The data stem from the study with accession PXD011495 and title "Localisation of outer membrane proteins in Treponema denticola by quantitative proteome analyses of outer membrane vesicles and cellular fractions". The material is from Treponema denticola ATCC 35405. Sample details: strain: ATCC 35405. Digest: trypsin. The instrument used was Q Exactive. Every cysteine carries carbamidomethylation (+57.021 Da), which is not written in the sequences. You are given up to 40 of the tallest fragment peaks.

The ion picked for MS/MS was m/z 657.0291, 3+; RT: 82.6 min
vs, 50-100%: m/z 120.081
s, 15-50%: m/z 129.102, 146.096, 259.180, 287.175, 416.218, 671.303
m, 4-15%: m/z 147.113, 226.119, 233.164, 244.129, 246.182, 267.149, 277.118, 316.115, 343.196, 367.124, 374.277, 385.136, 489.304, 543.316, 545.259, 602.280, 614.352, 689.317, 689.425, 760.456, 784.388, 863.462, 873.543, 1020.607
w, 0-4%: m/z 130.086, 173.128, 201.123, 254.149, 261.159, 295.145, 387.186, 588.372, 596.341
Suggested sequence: [Delta:H(2)C(2)]-IFEEGSLFFLATVDKVK
Certainty: fairly confident
Next best: none
Modified residues: an acetaldehyde adduct on the N-terminus | Theoretical neutral mass: 1968.0608 Da | Share of listed intensity explained: 85% | Bonds covered: 14 of 16 | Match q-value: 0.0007 | Source protein: 3-hydroxyacyl-[acyl-carrier-protein] dehydratase (TDE_0823, Q73PH6) | Location: 76-92 | Taxon: Treponema denticola | Precursor neutral mass: 1968.065 Da
Peak identities: imm. F (120.08); y1-18 (129.10); y1-17 (130.09); y1 (147.11); int SL-28 (173.13); int SL (201.12); int LF-28 (233.16); int DK (244.13); y2 (246.18); a2 (259.18); int LF (261.16); int FF-28 (267.15); int FE (277.12); b2 (287.18); int FF (295.15); int EEG (316.12); int VDK (343.20); y3 (374.28); int EGSL (387.19); b3 (416.22); y4 (489.30); b4 (545.26); y5 (588.37); b5 (602.28); b6-18 (671.30); b6 (689.32); y6 (689.43); y7 (760.46); b7-18 (784.39); y8 (873.54); y9 (1020.61)